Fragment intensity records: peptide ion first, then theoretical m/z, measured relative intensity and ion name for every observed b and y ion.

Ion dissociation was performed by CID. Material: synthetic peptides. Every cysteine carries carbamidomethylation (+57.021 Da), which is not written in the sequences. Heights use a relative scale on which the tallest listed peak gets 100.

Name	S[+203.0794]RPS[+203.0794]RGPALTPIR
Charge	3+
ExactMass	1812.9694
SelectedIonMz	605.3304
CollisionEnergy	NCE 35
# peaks
175.119 | 6 = y1
385.256 | 3 = y3
447.220 | 9 = b2
486.303 | 2 = y4
490.804 | 1 = y9^2+
495.746 | 14 = b5^2+
524.257 | 9 = b6^2+
599.388 | 11 = y5
664.844 | 3 = b9^2+
670.425 | 1 = y6
684.386 | 52 = y11^2+
715.368 | 19 = b10^2+
763.894 | 3 = b11^2+
767.477 | 10 = y7
820.436 | 100 = b12^2+
824.499 | 22 = y8
$$$$

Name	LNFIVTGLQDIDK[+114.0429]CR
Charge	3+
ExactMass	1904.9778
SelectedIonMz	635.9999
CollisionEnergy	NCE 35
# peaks
228.134 | 16 = b2
289.147 | 1 = y3^2+
335.150 | 3 = y2
346.661 | 2 = y4^2+
375.203 | 22 = b3
403.203 | 3 = y5^2+
460.716 | 8 = y6^2+
488.287 | 9 = b4
524.746 | 2 = y7^2+
577.287 | 4 = y3
581.288 | 4 = y8^2+
587.355 | 6 = b5
609.798 | 32 = y9^2+
660.322 | 52 = y10^2+
688.403 | 3 = b6
692.314 | 7 = y4
709.856 | 100 = y11^2+
745.424 | 1 = b7
766.398 | 83 = y12^2+
805.398 | 3 = y5
839.933 | 87 = y13^2+
896.954 | 7 = y14^2+
920.425 | 3 = y6
1048.484 | 2 = y7
1101.594 | 1 = b10
$$$$

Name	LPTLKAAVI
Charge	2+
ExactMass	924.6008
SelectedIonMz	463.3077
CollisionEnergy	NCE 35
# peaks
132.102 | 2 = y1
211.144 | 13 = b2
231.170 | 5 = y2
312.192 | 3 = b3
358.239 | 5 = y7^2+
373.245 | 2 = y4
397.760 | 20 = b8^2+
406.766 | 100 = y8^2+
425.276 | 2 = b4
501.340 | 7 = y5
553.371 | 4 = b5
614.424 | 6 = y6
695.445 | 5 = b7
715.471 | 33 = y7
794.513 | 36 = b8
812.524 | 8 = y8
$$$$

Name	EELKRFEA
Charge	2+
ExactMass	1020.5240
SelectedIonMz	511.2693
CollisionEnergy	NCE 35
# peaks
259.092 | 11 = b2
325.685 | 9 = y5^2+
328.690 | 4 = b5^2+
366.166 | 4 = y3
372.177 | 2 = b3
382.227 | 82 = y6^2+
402.224 | 6 = b6^2+
446.748 | 100 = y7^2+
466.745 | 68 = b7^2+
500.271 | 2 = b4
522.267 | 32 = y4
650.362 | 25 = y5
656.373 | 6 = b5
763.446 | 28 = y6
803.441 | 3 = b6
$$$$

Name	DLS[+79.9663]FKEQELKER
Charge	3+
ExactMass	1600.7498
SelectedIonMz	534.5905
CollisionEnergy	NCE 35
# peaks
175.119 | 11 = y1
229.118 | 22 = b2
273.174 | 56 = y4^2+
304.162 | 17 = y2
396.117 | 6 = b3
401.725 | 28 = y6^2+
432.257 | 28 = y3
466.246 | 22 = y7^2+
545.341 | 17 = y4
603.828 | 100 = y9^2+
674.383 | 6 = y5
687.327 | 100 = y10^2+
714.326 | 6 = b11^2+
800.323 | 6 = b6
$$$$

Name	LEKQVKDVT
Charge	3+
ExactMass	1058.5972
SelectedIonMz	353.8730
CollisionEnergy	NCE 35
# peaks
120.066 | 12 = y1
243.134 | 11 = b2
299.682 | 2 = b5^2+
334.161 | 5 = y3
363.729 | 3 = b6^2+
371.229 | 1 = b3
409.243 | 21 = y7^2+
421.243 | 9 = b7^2+
462.256 | 15 = y4
470.777 | 100 = b8^2+
473.764 | 38 = y8^2+
499.287 | 3 = b4
561.324 | 2 = y5
598.356 | 6 = b5
726.451 | 1 = b6
$$$$

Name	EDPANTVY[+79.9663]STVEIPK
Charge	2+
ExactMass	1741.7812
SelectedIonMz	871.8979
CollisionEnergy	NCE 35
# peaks
244.166 | 2 = y2
357.250 | 7 = y3
413.167 | 2 = b4
486.292 | 7 = y4
527.210 | 4 = b5
585.361 | 5 = y5
628.257 | 4 = b6
665.818 | 4 = y11^2+
686.408 | 4 = y6
727.326 | 11 = b7
749.863 | 100 = y13^2+
773.440 | 12 = y7
807.377 | 1 = y14^2+
970.355 | 4 = b8
1016.470 | 38 = y8
1115.538 | 15 = y9
1216.586 | 19 = y10
1257.504 | 2 = b11
1330.629 | 7 = y11
1386.546 | 3 = b12
1401.666 | 1 = y12
1499.630 | 8 = b13
$$$$

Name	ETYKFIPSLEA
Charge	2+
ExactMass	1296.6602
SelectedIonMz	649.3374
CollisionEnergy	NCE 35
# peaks
219.098 | 3 = y2
332.182 | 3 = y3
419.214 | 1 = y4
440.234 | 1 = b7^2+
483.750 | 4 = b8^2+
516.266 | 82 = y5
522.256 | 14 = b4
534.292 | 4 = y9^2+
540.292 | 10 = b9^2+
584.816 | 5 = y10^2+
604.814 | 100 = b10^2+
629.350 | 6 = y6
669.324 | 3 = b5
776.419 | 3 = y7
782.408 | 52 = b6
966.493 | 2 = b8
1067.577 | 3 = y9
1079.577 | 17 = b9
$$$$

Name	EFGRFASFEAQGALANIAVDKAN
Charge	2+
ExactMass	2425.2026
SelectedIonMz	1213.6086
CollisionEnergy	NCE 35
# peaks
447.220 | 6 = y4
490.241 | 5 = b4
546.288 | 5 = y5
617.325 | 11 = y6
699.826 | 6 = b13^2+
708.346 | 5 = b6
730.409 | 5 = y7
795.378 | 9 = b7
844.452 | 9 = y8
848.908 | 5 = b16^2+
905.450 | 9 = b17^2+
915.489 | 20 = y9
940.968 | 6 = b18^2+
942.447 | 11 = b8
968.992 | 3 = y19^2+
990.502 | 6 = b19^2+
1028.573 | 19 = y10
1047.042 | 3 = y20^2+
1048.016 | 8 = b20^2+
1071.489 | 38 = b9
1075.553 | 16 = y21^2+
1099.611 | 9 = y11
1112.063 | 12 = b21^2+
1142.526 | 27 = b10
1147.582 | 100 = b22^2+
1149.087 | 23 = y22^2+
1156.632 | 33 = y12
1270.585 | 30 = b11
1327.607 | 11 = b12
1355.728 | 17 = y14
1398.644 | 22 = b13
1484.770 | 9 = y15
1511.728 | 30 = b14
1582.765 | 31 = b15
1631.839 | 3 = y16
1696.808 | 12 = b16
1718.871 | 6 = y17
1809.892 | 34 = b17
1880.929 | 17 = b18
1936.976 | 3 = y19
1979.997 | 23 = b19
$$$$

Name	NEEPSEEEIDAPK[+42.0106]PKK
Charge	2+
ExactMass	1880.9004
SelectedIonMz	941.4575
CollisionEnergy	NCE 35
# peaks
372.261 | 12 = y3
373.135 | 9 = b3
470.188 | 1 = b4
542.366 | 3 = y4
598.830 | 2 = y10^2+
639.419 | 27 = y5
686.263 | 3 = b6
706.867 | 3 = y12^2+
710.456 | 70 = y6
755.393 | 100 = y13^2+
815.305 | 4 = b7
819.915 | 23 = y14^2+
825.483 | 24 = y7
884.436 | 4 = y15^2+
1057.432 | 7 = b9
1067.609 | 17 = y9
1172.459 | 29 = b10
1196.652 | 18 = y10
1243.496 | 9 = b11
1325.695 | 5 = y11
1412.727 | 4 = y12
1509.780 | 43 = y13
1510.654 | 30 = b13
1638.822 | 2 = y14
1735.802 | 2 = b15
$$$$

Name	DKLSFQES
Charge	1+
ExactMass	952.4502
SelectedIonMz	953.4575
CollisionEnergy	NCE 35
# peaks
357.213 | 5 = b3
363.151 | 7 = y3
444.245 | 10 = b4
510.219 | 6 = y4
591.314 | 37 = b5
597.251 | 16 = y5
710.336 | 13 = y6
719.372 | 44 = b6
838.430 | 38 = y7
848.415 | 100 = b7
$$$$

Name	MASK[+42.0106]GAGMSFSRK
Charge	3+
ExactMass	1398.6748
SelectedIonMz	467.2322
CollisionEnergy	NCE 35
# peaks
203.085 | 11 = b2
269.161 | 1 = y4^2+
290.117 | 2 = b3
294.644 | 1 = b6^2+
312.677 | 5 = y5^2+
378.197 | 1 = y6^2+
388.675 | 4 = b8^2+
390.246 | 3 = y3
406.708 | 4 = y7^2+
442.226 | 7 = y8^2+
460.222 | 3 = b4
470.737 | 2 = y9^2+
537.314 | 4 = y4
555.790 | 9 = y10^2+
599.306 | 100 = y11^2+
624.346 | 7 = y5
627.292 | 5 = b12^2+
634.824 | 69 = y12^2+
645.302 | 3 = b7
812.408 | 1 = y7
$$$$

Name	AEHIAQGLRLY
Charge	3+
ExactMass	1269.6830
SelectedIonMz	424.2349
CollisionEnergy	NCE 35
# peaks
182.081 | 13 = y1
201.087 | 1 = b2
261.637 | 9 = b5^2+
282.679 | 9 = y4^2+
295.165 | 6 = y2
311.190 | 24 = y5^2+
325.666 | 32 = b6^2+
338.146 | 5 = b3
354.177 | 5 = b7^2+
375.219 | 18 = y6^2+
410.719 | 9 = b8^2+
451.230 | 40 = b4
467.279 | 1 = y8^2+
488.770 | 20 = b9^2+
522.267 | 23 = b5
535.809 | 5 = y9^2+
545.312 | 26 = b10^2+
564.350 | 18 = y4
600.330 | 2 = y10^2+
621.372 | 100 = y5
650.326 | 9 = b6
707.347 | 6 = b7
749.430 | 4 = y6
$$$$

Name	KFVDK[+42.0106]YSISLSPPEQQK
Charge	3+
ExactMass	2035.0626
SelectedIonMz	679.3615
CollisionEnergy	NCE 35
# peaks
275.171 | 1 = y2
363.693 | 22 = y6^2+
375.239 | 1 = b3
403.230 | 1 = y3
407.209 | 8 = y7^2+
455.737 | 1 = b7^2+
463.751 | 1 = y8^2+
490.266 | 2 = b4
507.267 | 4 = y9^2+
512.279 | 2 = b8^2+
532.273 | 2 = y4
555.795 | 8 = b9^2+
563.809 | 3 = y10^2+
607.325 | 3 = y11^2+
612.337 | 16 = b10^2+
629.325 | 12 = y5
655.853 | 100 = b11^2+
660.372 | 8 = b5
704.380 | 2 = b12^2+
726.378 | 82 = y6
773.909 | 2 = y13^2+
813.410 | 42 = y7
817.427 | 3 = b14^2+
823.435 | 4 = b6
831.423 | 1 = y14^2+
880.957 | 2 = y15^2+
881.457 | 5 = b15^2+
910.467 | 2 = b7
926.494 | 3 = y8
945.486 | 7 = b16^2+
954.491 | 2 = y16^2+
1013.526 | 3 = y9
1023.551 | 5 = b8
1110.583 | 4 = b9
1223.667 | 5 = b10
1310.699 | 9 = b11
$$$$